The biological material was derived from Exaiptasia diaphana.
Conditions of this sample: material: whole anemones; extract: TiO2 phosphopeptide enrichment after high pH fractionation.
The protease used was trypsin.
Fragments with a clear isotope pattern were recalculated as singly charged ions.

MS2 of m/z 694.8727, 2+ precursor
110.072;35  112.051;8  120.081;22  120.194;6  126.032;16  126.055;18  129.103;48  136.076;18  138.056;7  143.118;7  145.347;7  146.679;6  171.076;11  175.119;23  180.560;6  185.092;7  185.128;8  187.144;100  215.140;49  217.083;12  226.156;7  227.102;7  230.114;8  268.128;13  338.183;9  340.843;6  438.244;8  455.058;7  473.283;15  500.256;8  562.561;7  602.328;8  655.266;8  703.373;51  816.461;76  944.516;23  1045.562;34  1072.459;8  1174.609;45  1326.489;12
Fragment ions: y1 +R (175.12); y4 +ANI (473.28); y5 +E (602.33); y6 +T (703.37); y7 +L (816.46); y8 +Q (944.52); y9 +T (1045.56); y10 +E (1174.61); b2 +TL (215.14); a2 (187.14); internal TQ (230.11)
Rank 1: TLETQLTEANIR - 0.99
Mods: none
Formula: C58H101N17O22
Calculated mass: 1387.7307 Da
Precursor error: +0.1 ppm
Matched intensity: 56%
Bond coverage: 8 of 11
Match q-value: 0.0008
Protein: Uncharacterized protein (A0A913XA20)
Protein positions: 1252-1263
Organism: Exaiptasia diaphana
Precursor neutral mass: 1387.731 Da
Order taken from the database: T1-L2, A9-I11